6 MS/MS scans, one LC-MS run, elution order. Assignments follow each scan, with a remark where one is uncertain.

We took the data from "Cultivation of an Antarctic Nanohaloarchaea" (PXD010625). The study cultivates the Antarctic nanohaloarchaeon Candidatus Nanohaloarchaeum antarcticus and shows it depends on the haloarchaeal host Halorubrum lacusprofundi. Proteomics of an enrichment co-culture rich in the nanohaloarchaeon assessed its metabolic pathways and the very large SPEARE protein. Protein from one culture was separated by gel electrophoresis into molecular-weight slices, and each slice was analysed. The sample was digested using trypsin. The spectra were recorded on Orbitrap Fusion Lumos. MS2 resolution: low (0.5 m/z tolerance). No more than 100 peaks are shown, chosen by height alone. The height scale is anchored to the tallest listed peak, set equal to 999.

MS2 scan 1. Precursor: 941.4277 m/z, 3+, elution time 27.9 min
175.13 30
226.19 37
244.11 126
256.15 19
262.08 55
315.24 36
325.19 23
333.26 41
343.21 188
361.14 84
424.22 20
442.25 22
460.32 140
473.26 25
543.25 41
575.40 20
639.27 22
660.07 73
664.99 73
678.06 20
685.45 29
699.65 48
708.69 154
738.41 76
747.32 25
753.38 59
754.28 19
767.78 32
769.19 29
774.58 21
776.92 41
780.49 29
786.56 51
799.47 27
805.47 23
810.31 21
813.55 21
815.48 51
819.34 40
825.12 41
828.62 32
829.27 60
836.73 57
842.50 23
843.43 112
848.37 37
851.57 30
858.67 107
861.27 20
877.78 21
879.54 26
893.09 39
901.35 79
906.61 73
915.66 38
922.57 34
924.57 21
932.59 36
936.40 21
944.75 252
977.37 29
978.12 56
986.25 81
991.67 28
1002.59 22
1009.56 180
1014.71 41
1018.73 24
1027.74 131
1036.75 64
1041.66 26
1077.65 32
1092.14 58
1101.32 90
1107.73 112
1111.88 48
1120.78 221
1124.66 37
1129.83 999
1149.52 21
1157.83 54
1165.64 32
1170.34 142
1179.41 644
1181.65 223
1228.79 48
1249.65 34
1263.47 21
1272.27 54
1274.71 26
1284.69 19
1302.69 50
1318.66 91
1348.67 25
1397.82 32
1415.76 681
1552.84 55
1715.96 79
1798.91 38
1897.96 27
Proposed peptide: SSSVVGE(+57.02)TMGDYHPHGDSAIYDTLAR (prob. 0.35); else SSSVVGETM(+57.02)GDYHPHGDSAIYDTLAR (prob. 0.30); else SSSVVGETMGD(+57.02)YHPHGDSAIYDTLAR (prob. 0.05); else anything else (prob. 0.30)
The peaks do not settle the modification site.
Identified fragments, assuming the first: 575.40 = y5; 738.41 = y6 +Y; 851.57 = y7 +I; 922.57 = y8 +A; 1009.56 = y9 +S; 1181.65 = y11 +GD; 1318.66 = y12 +H; 1415.76 = y13 +P; 708.69 = y13 2+; 1552.84 = y14 +H; 776.92 = y14 2+; 1715.96 = y15 +Y; 858.67 = y15 2+; 944.75 = y17 2+ +GD; 262.08 = b3 +SSS; 361.14 = b4 +V; 986.25 = b19 2+; 244.11 = b3-H2O; 343.21 = b4-H2O; 685.45 = b7-H2O; 333.26 = a4; 460.32 = y4 or b5

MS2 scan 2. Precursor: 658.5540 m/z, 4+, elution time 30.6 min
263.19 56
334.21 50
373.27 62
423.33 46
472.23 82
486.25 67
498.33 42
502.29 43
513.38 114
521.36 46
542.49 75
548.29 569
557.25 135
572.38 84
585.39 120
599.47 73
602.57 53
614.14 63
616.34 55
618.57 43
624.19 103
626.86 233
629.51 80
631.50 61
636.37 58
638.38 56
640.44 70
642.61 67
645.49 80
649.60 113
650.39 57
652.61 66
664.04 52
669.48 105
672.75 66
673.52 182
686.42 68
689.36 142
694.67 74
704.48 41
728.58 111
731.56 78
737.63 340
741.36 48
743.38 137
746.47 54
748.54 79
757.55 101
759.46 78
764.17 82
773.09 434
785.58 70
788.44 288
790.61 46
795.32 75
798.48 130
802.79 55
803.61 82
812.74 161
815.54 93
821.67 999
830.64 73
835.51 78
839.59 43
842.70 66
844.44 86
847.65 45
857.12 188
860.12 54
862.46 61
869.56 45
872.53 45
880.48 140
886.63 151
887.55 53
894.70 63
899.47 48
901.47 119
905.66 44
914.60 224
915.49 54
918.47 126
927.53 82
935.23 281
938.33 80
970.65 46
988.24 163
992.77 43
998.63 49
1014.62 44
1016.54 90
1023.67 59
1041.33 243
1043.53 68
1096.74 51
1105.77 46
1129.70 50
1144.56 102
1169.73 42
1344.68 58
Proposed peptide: VDEQLAFDAPAESLTYHGHC(+57.02)NQK with an M+1 precursor (prob. 0.99)
PTMs: carbamidomethylation on C20
Identified fragments: 686.42 = y5; 743.38 = y6 +G; 880.48 = y7 +H; 1043.53 = y8 +Y; 1144.56 = y9 +T; 629.51 = y10 2+ +L; 1344.68 = y11 +S; 737.63 = y12 2+ +E; 773.09 = y13 2+ +A; 821.67 = y14 2+ +P; 548.29 = y14 3+; 857.12 = y15 2+ +A; 914.60 = y16 2+ +D; 988.24 = y17 2+ +F; 1023.67 = y18 2+ +A; 472.23 = b4; 585.39 = b5 +L; 803.61 = b7 +AF; 918.47 = b8 +D; 862.46 = y7-H2O; 728.58 = y12-H2O 2+; 638.38 = b6-H2O; 901.47 = b8-NH3; 557.25 = a5

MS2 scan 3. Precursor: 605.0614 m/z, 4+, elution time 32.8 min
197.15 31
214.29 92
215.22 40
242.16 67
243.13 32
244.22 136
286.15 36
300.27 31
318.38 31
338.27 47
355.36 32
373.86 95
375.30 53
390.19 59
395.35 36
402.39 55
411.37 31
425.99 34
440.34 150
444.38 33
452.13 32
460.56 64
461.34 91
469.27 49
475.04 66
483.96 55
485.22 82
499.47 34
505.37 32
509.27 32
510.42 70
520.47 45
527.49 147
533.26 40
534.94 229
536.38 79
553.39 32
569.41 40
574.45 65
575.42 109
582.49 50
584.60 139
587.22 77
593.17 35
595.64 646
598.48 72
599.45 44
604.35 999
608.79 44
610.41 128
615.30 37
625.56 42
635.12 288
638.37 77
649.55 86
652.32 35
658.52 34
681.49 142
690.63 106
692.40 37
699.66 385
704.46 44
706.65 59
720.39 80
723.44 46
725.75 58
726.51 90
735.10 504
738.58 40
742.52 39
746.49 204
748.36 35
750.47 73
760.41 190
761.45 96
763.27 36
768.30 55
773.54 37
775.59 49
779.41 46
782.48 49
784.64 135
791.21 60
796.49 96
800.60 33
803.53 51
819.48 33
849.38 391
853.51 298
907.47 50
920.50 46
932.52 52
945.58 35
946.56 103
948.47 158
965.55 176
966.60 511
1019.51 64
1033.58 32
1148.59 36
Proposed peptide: TDREFAEVAETVVTTHADRIR with an M+1 precursor (prob. 0.99)
PTMs: none
Identified fragments: 444.38 = y3 +RIR; 534.94 = y9 2+; 584.60 = y10 2+ +V; 390.19 = y10 3+; 635.12 = y11 2+ +T; 699.66 = y12 2+ +E; 735.10 = y13 2+ +A; 784.64 = y14 2+ +V; 720.39 = b6; 849.38 = b7 +E; 948.47 = b8 +V; 475.04 = b8 2+; 1019.51 = b9 +A; 510.42 = b9 2+; 1148.59 = b10 +E; 750.47 = y6-NH3; 485.22 = b4-NH3 or y8 2+

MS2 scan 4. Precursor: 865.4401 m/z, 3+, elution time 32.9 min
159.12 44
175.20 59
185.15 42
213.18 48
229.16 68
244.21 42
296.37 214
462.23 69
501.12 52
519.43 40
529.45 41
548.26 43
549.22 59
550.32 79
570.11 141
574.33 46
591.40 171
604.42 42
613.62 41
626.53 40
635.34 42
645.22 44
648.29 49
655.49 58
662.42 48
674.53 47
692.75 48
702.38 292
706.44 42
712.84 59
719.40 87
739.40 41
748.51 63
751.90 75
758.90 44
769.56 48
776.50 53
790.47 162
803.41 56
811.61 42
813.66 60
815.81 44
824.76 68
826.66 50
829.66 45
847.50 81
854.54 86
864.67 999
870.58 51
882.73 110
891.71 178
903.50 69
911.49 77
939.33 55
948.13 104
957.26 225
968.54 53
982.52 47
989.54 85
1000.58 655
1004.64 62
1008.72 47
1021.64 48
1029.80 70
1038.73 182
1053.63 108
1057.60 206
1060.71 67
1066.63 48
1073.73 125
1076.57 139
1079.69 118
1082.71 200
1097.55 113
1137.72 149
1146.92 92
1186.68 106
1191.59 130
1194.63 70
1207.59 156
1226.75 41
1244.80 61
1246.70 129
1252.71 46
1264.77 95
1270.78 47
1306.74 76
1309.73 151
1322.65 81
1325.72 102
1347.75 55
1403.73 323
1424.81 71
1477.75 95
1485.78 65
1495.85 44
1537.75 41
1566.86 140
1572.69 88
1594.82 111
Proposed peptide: LVE(+57.02)PARLDDAGDVSVPLAAADGETR (prob. 0.45); else LVEPARLD(+57.02)DAGDVSVPLAAADGETR (prob. 0.15); else LVEPARLDD(+57.02)AGDVSVPLAAADGETR (prob. 0.15); else anything else (prob. 0.25)
The peaks do not settle the modification site.
Identified fragments, assuming the first: 175.20 = y1 +R; 462.23 = y4 +GET; 648.29 = y6 +AD; 719.40 = y7 +A; 790.47 = y8 +A; 903.50 = y9 +L; 1000.58 = y10 +P; 1186.68 = y12 +SV; 1191.59 = y23 2+; 213.18 = b2 +LV; 1066.63 = b9; 1137.72 = b10 +A; 1194.63 = b11 +G; 1309.73 = b12 +D; 655.49 = b12 2+; 1495.85 = b14 +VS; 748.51 = b14 2+; 1594.82 = b15 +V; 702.38 = y7-NH3; 982.52 = y10-H2O; 1082.71 = y11-NH3; 813.66 = y17-H2O 2+; 706.44 = b6-NH3; 1477.75 = b14-H2O; 739.40 = b14-H2O 2+; 185.15 = a2

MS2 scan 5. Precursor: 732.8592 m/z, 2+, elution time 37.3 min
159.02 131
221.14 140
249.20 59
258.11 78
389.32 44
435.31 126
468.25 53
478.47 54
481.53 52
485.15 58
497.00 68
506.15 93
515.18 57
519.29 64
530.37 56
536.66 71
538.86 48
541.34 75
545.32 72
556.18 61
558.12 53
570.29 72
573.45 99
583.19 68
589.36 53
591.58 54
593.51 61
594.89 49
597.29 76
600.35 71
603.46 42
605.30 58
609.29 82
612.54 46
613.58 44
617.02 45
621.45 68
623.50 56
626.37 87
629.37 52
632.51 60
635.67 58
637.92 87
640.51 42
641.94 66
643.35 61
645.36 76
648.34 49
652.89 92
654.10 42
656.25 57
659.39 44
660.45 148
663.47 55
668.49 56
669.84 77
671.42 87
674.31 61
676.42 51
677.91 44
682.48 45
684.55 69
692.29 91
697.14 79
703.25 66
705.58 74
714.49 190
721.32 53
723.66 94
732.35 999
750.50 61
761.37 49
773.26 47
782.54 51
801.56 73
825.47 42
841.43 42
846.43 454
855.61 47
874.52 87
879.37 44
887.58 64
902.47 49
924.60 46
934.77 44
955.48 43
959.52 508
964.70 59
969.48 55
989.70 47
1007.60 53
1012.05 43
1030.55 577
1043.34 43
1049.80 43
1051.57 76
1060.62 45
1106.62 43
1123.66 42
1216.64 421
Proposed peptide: TFWALDADLAE(+57.02)R (prob. 0.65); else TFWALD(+57.02)ADLAER (prob. 0.05); else anything else (prob. 0.30)
The peaks do not settle the modification site.
Identified fragments, assuming the first: 545.32 = y4; 660.45 = y5 +D; 846.43 = y7 +DA; 959.52 = y8 +L; 1030.55 = y9 +A; 1216.64 = y10 +W; 682.48 = y11 2+ +F; 249.20 = b2 +TF; 435.31 = b3 +W; 506.15 = b4 +A; 643.35 = y5-NH3; 902.47 = b8-H2O; 221.14 = a2; 159.02 = W immonium

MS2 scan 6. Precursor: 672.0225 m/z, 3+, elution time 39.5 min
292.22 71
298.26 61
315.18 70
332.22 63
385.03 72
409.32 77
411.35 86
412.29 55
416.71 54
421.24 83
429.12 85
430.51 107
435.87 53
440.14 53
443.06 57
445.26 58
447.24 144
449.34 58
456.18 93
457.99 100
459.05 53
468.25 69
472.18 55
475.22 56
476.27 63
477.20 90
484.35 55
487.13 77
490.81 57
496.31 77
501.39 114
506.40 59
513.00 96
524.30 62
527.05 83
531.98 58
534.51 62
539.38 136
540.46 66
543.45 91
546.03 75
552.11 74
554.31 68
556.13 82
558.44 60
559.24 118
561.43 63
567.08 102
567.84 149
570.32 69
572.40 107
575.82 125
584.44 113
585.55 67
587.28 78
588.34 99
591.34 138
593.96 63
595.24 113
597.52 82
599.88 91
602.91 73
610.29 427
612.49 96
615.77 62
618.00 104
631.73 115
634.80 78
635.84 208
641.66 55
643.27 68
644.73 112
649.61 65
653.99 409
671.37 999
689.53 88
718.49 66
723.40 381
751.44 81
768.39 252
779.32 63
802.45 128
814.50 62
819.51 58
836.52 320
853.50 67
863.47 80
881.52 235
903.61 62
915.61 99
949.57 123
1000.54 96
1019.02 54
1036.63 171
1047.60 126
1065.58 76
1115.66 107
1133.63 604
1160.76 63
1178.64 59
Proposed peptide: LAYEYQIPSILLYD(+57.02)QK (prob. 0.40); else LAYEYQIPSILLYDQK(+57.02) (prob. 0.20); else anything else (prob. 0.40)
The peaks do not settle the modification site.
Identified fragments, assuming the first: 447.24 = y3 +D(+57.02)QK; 610.29 = y4 +Y; 723.40 = y5 +L; 836.52 = y6 +L; 949.57 = y7 +I; 1036.63 = y8 +S; 1133.63 = y9 +P; 915.61 = y14 2+; 477.20 = b4; 768.39 = b6 +YQ; 881.52 = b7 +I; 1065.58 = b9 +PS; 1178.64 = b10 +I; 863.47 = b7-H2O